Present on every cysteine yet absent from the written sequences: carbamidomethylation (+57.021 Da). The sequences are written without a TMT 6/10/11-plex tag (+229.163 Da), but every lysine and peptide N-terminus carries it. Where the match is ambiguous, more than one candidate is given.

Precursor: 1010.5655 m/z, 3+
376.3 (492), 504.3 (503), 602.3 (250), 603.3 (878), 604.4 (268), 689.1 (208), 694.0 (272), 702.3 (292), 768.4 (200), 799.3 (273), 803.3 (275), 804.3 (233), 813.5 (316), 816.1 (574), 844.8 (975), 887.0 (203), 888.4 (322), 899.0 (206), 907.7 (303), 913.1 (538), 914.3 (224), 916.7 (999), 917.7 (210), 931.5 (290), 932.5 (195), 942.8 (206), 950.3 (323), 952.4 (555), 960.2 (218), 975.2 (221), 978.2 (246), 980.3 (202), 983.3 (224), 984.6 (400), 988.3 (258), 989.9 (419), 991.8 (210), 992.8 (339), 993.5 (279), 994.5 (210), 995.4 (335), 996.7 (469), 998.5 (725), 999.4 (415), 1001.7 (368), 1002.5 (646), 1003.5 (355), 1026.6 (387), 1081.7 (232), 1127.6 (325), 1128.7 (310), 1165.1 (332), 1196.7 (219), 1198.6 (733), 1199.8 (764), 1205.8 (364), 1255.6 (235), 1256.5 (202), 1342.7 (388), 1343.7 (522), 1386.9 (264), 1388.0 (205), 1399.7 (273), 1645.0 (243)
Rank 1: SLGALQNLTAGSGPM[Oxidation]PTSVAQTVVQK
Match probability: 95%
Other contenders: SLGALQNLTAGSGP[Oxidation]MPTSVAQTVVQK, probability 5%
Modifications: oxidation on M15
Elemental formula: C125[13C]8H227N33[15N]2O42S
Theoretical neutral mass: 3028.6633 Da
Matched intensity: 49%
From protein: Plakophilin-2 (PKP2, Q99959)
Location: 702-727
Cleavage: one end was not made by the enzyme
Matched peaks, assuming the first: 376.3 -> y1; 504.3 -> y2; 603.3 -> y3; 604.4 -> y3 iso1; 694.0 -> y11^2+; 702.3 -> y4; 813.5 -> b15-18^2+; 816.1 -> y13^2+; 844.8 -> y14^2+; 888.4 -> y15^2+; 916.7 -> y16^2+; 931.5 -> y6; 932.5 -> y6 iso1; 952.4 -> y17^2+; 993.5 -> y18-18^2+; 1002.5 -> y7; 1003.5 -> y7 iso1; 1026.6 -> b8; 1127.6 -> b9; 1198.6 -> b10; 1255.6 -> b11; 1256.5 -> b11 iso1; 1342.7 -> b12; 1386.9 -> y11; 1388.0 -> y11 iso1; 1399.7 -> b13

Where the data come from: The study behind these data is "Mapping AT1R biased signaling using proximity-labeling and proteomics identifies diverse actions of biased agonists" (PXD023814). The sample comes from Homo sapiens. Sample conditions: material: cells (streptavidin-enriched proximity-labeled proteins); genotype: doxycycline-inducible AT1R-APEX overexpression; extract: biotin-streptavidin enrichment; method: TMT multiplexed labeling, Orbitrap. Protease for the digest: trypsin. Fragmentation by CID. The fragment scans are low resolution (about ±0.5 m/z).